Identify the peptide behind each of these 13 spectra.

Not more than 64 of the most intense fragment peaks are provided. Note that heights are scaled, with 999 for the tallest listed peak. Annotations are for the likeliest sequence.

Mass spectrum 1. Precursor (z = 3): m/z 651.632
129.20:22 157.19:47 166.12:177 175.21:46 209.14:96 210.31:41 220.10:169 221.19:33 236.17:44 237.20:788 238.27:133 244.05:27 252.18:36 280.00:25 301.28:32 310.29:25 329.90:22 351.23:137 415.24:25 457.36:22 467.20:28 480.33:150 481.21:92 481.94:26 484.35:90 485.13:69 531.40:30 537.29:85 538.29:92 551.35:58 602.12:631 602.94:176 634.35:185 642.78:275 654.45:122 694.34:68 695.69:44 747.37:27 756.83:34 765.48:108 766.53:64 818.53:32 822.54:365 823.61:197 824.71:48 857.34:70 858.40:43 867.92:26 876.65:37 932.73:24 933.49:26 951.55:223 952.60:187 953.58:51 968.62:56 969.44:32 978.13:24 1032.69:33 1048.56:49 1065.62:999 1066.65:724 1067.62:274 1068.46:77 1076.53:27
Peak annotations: y1 +R = 175.21, y3 +C[+125.0477]Q = 531.40, y4 +Y = 694.34, y5 +Y = 857.34, b9 = 968.62, y5 13C = 858.40, b9 13C = 969.44
Hits:
#1 ALEQKPDDAQYYC[+125.0477]QR (strong)
From protein: Protein SGT1 homolog (SUGT1, Q9Y2Z0) | Residues: 37-51 | Measured neutral mass: 1951.874 Da

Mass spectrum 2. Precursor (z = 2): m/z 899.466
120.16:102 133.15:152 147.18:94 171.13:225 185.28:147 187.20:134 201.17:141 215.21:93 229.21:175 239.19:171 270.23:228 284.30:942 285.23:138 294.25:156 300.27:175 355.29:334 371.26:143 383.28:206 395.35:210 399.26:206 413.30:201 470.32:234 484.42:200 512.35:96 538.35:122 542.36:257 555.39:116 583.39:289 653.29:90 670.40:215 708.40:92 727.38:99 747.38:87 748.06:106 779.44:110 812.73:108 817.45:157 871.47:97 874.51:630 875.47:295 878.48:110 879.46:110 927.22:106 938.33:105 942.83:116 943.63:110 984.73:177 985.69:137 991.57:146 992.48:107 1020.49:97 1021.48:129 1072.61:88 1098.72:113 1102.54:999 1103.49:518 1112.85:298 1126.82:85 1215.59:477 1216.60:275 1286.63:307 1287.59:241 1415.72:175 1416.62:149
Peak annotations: y1 +K = 147.18, y2 +F = 294.25, y3 +T = 395.35, y4 +F = 542.36, y5 +Q = 670.40, y6 +F = 817.45, y7 +G = 874.51, y8 +C[+125.0477] = 1102.54, y9 +L = 1215.59, y10 +A = 1286.63, y11 +E = 1415.72, y11++ = 708.40, b2 +IG = 171.13, b3 +L = 284.30, b4 +V = 383.28, b5 +E = 512.35, b6 +A = 583.39, a4 = 355.29, a5 = 484.42, a6 = 555.39, Imm-F = 120.16, y7 13C = 875.47, y8 13C = 1103.49, y9 13C = 1216.60, y10 13C = 1287.59, y11 13C = 1416.62
Hits:
#1 IGLVEALC[+125.0477]GFQFTFK (strong)
From protein: DnaJ homolog subfamily A member 2 (DNAJA2, O60884) | Residues: 273-287 | Measured neutral mass: 1796.917 Da

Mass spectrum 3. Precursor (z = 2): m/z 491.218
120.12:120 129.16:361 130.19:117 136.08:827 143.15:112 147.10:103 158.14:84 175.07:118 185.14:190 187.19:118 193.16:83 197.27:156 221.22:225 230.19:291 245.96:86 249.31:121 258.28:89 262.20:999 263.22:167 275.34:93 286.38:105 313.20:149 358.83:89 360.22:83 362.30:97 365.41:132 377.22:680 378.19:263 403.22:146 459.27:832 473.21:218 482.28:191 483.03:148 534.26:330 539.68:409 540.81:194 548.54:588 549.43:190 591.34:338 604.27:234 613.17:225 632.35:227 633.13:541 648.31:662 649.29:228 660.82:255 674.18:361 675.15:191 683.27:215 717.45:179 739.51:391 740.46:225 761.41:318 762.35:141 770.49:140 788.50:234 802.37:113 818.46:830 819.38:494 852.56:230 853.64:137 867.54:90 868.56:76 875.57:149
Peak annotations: y1 +R = 175.07, y2 +C[+125.0477] = 403.22, y3 +M = 534.26, y4 +N = 648.31, y5 +L = 761.41, y6 +G = 818.46, b2 +YG = 221.22, y1-NH3 = 158.14, a2 = 193.16, p-H2O++ = 482.28, y4 13C = 649.29, y5 13C = 762.35, y6 13C = 819.38
Hits:
#1 YGLNMC[+125.0477]R (strong)
From protein: Small ribosomal subunit protein uS14 (RPS29, P62273) | Residues: 34-40 | Measured neutral mass: 980.421 Da

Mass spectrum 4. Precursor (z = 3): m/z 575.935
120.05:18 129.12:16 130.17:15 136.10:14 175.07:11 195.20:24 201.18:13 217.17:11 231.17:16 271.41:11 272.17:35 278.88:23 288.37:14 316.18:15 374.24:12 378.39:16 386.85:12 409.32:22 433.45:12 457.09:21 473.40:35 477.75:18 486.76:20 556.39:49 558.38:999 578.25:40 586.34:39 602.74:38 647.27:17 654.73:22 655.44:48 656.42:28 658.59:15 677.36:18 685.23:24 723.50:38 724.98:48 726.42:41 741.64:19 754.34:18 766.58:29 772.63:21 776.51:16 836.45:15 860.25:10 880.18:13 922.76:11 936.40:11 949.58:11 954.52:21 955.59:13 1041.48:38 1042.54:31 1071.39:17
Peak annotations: y2 +PR = 272.17, y3 +H = 409.32, y4 +F = 556.39, y4++ = 278.88, y5 +V = 655.44, y6 +A = 726.42, y7 +C[+125.0477] = 954.52, y8 +S = 1041.48, y12++ = 766.58, b2 +GH = 195.20, b5 +YNN = 586.34, a5 = 558.38, y7 13C = 955.59, y8 13C = 1042.54
Hits:
#1 GHYNNVSC[+125.0477]AVFHPR (strong)
From protein: Coatomer subunit alpha (COPA, P53621) | Residues: 247-260 | Measured neutral mass: 1724.783 Da

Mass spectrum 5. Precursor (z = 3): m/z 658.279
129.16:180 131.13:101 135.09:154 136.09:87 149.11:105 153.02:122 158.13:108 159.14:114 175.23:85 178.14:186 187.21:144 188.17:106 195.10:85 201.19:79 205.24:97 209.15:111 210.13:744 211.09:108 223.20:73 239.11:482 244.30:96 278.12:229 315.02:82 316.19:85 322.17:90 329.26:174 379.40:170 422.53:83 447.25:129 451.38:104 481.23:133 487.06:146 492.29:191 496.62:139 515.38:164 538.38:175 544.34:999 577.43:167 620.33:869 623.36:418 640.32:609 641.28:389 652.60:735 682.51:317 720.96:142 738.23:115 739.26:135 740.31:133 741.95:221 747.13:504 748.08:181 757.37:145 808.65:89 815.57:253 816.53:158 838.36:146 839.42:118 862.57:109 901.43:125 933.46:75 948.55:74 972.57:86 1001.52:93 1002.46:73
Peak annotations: y1 +R = 175.23, y3 +PG = 329.26, y4 +Y = 492.29, y5 +Q = 620.33, y6 +H = 757.37, y8 +GS = 901.43, y8++ = 451.38, y9 +A = 972.57, y9++ = 487.06, y12++ +EVY = 682.51, y13++ +E = 747.13, y14++ +H = 815.57, y14+++ = 544.34, b3 +DC[+125.0477]H = 481.23, b5 +EE = 739.26, b6 +V = 838.36, b7 +Y = 1001.52, y1-NH3 = 158.13, b14-H2O++ = 862.57, a2 = 316.19, y6++ or y10+++ = 379.40, p-H2O+++ = 652.60, b7 13C = 1002.46
Hits:
#1 DC[+125.0477]HEEVYAGSHQYPGR (strong)
From protein: Golgi resident protein GCP60 (ACBD3, Q9H3P7) | Residues: 486-501 | Measured neutral mass: 1971.815 Da

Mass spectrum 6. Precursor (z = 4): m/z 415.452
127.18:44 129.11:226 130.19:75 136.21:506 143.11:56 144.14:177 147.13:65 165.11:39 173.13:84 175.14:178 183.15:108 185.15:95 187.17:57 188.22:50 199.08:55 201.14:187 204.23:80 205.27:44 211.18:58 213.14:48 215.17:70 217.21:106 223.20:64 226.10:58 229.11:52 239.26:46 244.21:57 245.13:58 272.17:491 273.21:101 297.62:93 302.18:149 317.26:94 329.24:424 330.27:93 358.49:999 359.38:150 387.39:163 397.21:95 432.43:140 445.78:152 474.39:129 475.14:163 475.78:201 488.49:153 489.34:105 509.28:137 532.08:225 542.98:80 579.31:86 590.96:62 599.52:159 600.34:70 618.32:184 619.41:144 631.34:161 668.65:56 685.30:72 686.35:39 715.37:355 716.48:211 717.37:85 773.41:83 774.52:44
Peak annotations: y1 +R = 175.14, y2 +P = 272.17, b2 +GD = 173.13, b5 +LDS = 488.49, b7++ +C[+125.0477]F = 432.43, b8++ +S = 475.78
Hits:
#1 GDLDSC[+125.0477]FSLPNIPR (strong)
From protein: DENN domain-containing protein 1C (DENND1C, Q8IV53) | Residues: 589-602 | Measured neutral mass: 1657.779 Da

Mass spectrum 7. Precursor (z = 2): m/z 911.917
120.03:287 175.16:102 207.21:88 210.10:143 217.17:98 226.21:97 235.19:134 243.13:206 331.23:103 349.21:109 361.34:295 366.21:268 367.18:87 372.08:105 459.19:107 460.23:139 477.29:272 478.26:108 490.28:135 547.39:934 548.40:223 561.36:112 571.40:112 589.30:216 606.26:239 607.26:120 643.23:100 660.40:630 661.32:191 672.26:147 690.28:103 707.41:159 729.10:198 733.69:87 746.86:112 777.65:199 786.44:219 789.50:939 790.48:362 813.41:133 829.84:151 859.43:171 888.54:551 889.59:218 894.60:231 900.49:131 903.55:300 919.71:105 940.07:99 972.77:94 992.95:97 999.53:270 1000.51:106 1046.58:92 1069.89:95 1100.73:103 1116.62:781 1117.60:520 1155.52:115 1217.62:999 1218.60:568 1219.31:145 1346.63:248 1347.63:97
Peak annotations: y1 +R = 175.16, y3 +SV = 361.34, y4 +E = 490.28, y5 +G = 547.39, y6 +I = 660.40, y7 +E = 789.50, y8 +V = 888.54, y9 +C[+125.0477] = 1116.62, y10 +T = 1217.62, y11 +E = 1346.63, b2 +FS = 235.19, b3 +N = 349.21, b4 +Q = 477.29, b5 +E = 606.26, b6 +T = 707.41, b2-H2O = 217.17, b3-H2O = 331.23, b4-H2O = 459.19, b4-NH3 = 460.23, b5-NH3 = 589.30, b6-NH3 = 690.28, a2 = 207.21, b4 13C = 478.26, y5 13C = 548.40, b5 13C = 607.26, y6 13C = 661.32, y7 13C = 790.48, y8 13C = 889.59, y9 13C = 1117.60, y10 13C = 1218.60, y11 13C = 1347.63
Hits:
#1 FSNQETC[+125.0477]VEIGESVR (strong)
From protein: Ribose-phosphate pyrophosphokinase 1 (PRPS1, P60891) | Residues: 35-49 | Measured neutral mass: 1821.819 Da

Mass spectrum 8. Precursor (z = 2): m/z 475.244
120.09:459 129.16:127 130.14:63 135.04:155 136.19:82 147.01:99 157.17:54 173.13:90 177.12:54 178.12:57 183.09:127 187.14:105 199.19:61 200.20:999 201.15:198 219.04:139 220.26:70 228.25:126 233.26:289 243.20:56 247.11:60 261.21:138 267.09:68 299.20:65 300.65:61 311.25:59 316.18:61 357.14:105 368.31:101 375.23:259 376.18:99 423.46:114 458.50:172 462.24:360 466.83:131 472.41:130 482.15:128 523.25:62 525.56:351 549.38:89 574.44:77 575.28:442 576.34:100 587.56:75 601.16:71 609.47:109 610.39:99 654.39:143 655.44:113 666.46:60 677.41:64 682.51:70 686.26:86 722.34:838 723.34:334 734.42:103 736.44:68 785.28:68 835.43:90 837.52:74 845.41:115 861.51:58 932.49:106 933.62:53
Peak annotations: y1 +K = 147.01, y3 +SC[+125.0477] = 462.24, y4 +I = 575.28, y5 +F = 722.34, y6 +L = 835.43, b2 +NL = 228.25, y1-H2O = 129.16, a2 = 200.20, y2-H2O or b3-H2O = 357.14, y2 or b3 = 375.23, Imm-F = 120.09, y4 13C = 576.34, y5 13C = 723.34
Hits:
#1 NLFISC[+125.0477]K (strong)
From protein: Lamina-associated polypeptide 2, isoform alpha (TMPO, P42166) | Residues: 275-281 | Measured neutral mass: 948.473 Da

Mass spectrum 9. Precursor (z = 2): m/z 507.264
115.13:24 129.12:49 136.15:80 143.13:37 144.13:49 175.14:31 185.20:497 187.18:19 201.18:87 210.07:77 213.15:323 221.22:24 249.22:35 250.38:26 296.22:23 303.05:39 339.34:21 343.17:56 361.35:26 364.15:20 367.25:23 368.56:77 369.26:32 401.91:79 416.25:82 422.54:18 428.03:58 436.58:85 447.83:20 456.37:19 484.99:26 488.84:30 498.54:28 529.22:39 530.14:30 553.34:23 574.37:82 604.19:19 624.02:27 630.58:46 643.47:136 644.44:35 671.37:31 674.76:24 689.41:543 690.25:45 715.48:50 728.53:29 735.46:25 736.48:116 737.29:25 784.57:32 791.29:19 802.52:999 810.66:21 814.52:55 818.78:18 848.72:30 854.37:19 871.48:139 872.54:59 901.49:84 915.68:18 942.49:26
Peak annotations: y1 +R = 175.14, y3 +LQ = 416.25, y4 +L = 529.22, y5 +N = 643.47, y6 +C[+125.0477] = 871.48, y6++ = 436.58, y7 +A = 942.49, b2 +AA = 143.13, a2 = 115.13, a3 = 343.17, y5 13C = 644.44, y6 13C = 872.54
Hits:
#1 AAC[+125.0477]NLLQR (strong)
From protein: ATP-dependent 6-phosphofructokinase, platelet type (PFKP, Q01813) | Residues: 110-117 | Measured neutral mass: 1012.513 Da

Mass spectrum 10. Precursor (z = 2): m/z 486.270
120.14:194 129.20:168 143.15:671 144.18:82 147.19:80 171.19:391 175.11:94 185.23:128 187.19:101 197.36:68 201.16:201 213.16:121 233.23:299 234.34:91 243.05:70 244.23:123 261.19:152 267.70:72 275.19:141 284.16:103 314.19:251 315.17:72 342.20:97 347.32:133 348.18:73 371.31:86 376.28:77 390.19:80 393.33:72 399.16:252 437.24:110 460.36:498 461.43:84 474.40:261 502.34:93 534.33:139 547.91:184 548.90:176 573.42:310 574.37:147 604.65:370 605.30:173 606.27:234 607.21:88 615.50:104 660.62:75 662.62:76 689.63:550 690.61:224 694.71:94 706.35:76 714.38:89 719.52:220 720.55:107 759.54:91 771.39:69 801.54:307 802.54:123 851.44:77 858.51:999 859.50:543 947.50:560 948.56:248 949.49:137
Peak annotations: y1 +R = 175.11, y3 +TA = 347.32, y4 +I = 460.36, y5 +I = 573.42, y6 +C[+125.0477] = 801.54, y7 +G = 858.51, b2 +IG = 171.19, b3 +C[+125.0477] = 399.16, a2 = 143.15, a3 = 371.31, y4 13C = 461.43, y5 13C = 574.37, y6 13C = 802.54, y7 13C = 859.50
Hits:
#1 IGC[+125.0477]IITAR (strong)
From protein: Aminoacyl tRNA synthase complex-interacting multifunctional protein 1 (AIMP1, Q12904) | Residues: 159-166 | Measured neutral mass: 970.525 Da

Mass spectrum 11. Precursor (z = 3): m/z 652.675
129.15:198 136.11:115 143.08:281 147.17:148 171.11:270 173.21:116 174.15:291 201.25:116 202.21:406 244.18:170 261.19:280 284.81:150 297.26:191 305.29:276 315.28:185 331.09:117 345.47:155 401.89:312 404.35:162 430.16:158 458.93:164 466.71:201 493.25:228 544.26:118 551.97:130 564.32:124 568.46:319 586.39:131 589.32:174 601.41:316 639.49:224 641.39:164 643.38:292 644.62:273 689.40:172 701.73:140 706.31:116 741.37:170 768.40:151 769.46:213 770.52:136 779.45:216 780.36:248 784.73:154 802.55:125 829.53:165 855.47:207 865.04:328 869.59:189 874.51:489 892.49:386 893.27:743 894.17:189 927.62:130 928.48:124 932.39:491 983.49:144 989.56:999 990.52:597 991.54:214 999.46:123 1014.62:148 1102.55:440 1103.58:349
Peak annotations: y4 = 544.26, y5 +G = 601.41, y7 +DI = 829.53, y10 +GGA = 1014.62, y11++ +Y = 589.32, y14++ +C[+125.0477]VV = 802.55, b6 = 779.45, b8 +YG = 999.46, b10++ or b4-NH3 = 564.32, Imm-Y = 136.11
Hits:
#1 VRPC[+125.0477]VVYGGADIGQQIR (strong)
Measured neutral mass: 1955.003 Da

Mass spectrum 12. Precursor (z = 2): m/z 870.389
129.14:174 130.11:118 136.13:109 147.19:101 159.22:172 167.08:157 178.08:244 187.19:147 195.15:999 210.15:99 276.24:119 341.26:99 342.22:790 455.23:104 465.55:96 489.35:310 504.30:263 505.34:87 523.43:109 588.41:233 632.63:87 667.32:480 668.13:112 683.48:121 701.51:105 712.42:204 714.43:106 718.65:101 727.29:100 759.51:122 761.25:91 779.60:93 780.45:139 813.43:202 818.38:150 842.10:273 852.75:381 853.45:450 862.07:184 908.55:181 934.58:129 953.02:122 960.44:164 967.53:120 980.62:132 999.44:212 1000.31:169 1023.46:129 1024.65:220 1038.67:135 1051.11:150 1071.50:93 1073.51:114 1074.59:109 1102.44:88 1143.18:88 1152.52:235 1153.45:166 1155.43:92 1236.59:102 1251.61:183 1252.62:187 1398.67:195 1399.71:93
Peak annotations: y1 +K = 147.19, y2 +E = 276.24, y3 +C[+125.0477] = 504.30, y4 +Y = 667.32, y5 +I = 780.45, y6 +Q = 908.55, y7 +D = 1023.46, y8 +E = 1152.52, y9 +V = 1251.61, y10 +F = 1398.67, y12++ +HF = 842.10, b2 +GH = 195.15, b3 +F = 342.22, b4 +F = 489.35, b5 +V = 588.41, b8 +EDQ = 960.44, b9 +I = 1073.51, b10 +Y = 1236.59, y1-H2O = 129.14, a2 = 167.08, Imm-Y = 136.13, y3 13C = 505.34, y4 13C = 668.13, y8 13C = 1153.45, y10 13C = 1399.71
Hits:
#1 GHFFVEDQIYC[+125.0477]EK (strong)
From protein: PDZ and LIM domain protein 1 (PDLIM1, O00151) | Residues: 297-309 | Measured neutral mass: 1738.763 Da

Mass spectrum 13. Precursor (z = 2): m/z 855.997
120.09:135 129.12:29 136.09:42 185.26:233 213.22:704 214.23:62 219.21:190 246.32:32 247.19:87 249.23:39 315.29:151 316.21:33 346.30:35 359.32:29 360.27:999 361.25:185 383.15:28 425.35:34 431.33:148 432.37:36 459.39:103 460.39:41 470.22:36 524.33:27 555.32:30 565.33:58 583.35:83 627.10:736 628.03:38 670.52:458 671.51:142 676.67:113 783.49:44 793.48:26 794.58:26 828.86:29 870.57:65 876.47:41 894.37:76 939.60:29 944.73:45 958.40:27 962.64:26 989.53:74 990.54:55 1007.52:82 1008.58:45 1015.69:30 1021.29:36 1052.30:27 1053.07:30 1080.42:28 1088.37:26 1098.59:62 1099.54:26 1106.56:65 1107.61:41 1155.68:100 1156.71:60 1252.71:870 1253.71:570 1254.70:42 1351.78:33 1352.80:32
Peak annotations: y2 +VK = 246.32, y3 +I = 359.32, y4 +T = 460.39, y6 +PL = 670.52, y7 +I = 783.49, y8 +S = 870.57, y9 +C[+125.0477] = 1098.59, y10 +G = 1155.68, y11 +P = 1252.71, y11++ = 627.10, y12 +V = 1351.78, y12++ = 676.67, b2 +IV = 213.22, b3 +F = 360.27, b4 +V = 459.39, b12 = 1352.80, y1-H2O = 129.12, a2 = 185.26, a4 = 431.33, Imm-F = 120.09, b3 13C = 361.25, y6 13C = 671.51, y9 13C = 1099.54, y10 13C = 1156.71, y11 13C = 1253.71
Hits:
#1 IVFVPGC[+125.0477]SIPLTIVK (strong)
From protein: Arginine--tRNA ligase, cytoplasmic (RARS1, P54136) | Residues: 363-377 | Measured neutral mass: 1709.979 Da

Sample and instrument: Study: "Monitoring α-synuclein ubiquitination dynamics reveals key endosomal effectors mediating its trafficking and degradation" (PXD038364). Taxon: Homo sapiens. Enzyme: trypsin. MS2 resolution: low (0.5 m/z tolerance).